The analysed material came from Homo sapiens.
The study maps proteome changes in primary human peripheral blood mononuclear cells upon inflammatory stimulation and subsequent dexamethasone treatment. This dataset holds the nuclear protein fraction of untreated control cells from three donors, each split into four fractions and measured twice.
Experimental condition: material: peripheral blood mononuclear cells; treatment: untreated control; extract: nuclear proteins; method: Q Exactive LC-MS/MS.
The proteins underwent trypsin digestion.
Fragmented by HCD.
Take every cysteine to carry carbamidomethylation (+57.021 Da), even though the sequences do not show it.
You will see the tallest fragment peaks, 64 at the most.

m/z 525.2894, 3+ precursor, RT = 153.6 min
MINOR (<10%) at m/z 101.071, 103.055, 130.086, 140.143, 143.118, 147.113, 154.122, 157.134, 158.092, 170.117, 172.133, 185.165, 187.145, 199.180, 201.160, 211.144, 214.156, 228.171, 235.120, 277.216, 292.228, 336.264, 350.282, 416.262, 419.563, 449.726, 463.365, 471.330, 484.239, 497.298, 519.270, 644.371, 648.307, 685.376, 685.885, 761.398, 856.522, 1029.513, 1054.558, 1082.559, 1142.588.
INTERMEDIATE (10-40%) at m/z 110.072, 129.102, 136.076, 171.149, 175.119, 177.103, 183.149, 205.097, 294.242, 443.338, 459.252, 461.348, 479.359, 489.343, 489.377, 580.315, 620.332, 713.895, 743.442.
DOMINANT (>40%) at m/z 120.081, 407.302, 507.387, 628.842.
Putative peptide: FGLPLERLECIAR [high, 99%]
Molecular formula: C70H116N20O19S
Calculated monoisotopic mass: 1572.8446 Da
Precursor error: +1.1 ppm
Explained intensity: 44%
Cleavages seen: 9 of 12
Protein match: Chromodomain-helicase-DNA-binding protein 2 (CHD2, O14647)
Location: 1146-1158
Measured neutral mass: 1572.846 Da
Peak annotations: 120.081 immonium F, 158.092 y1-NH3+, 175.119 y1+, 177.103 a2+, 183.149 internal LP-CO, 205.097 b2+, 211.144 internal LP, 419.563 y10+++, 459.252 y7++, 519.270 y4+, 580.315 y9++, 620.332 y10-NH3++, 628.842 y10++, 648.307 y5+, 713.895 y12++, 761.398 y6+, 1029.513 y8-NH3+, 1142.588 y9-NH3+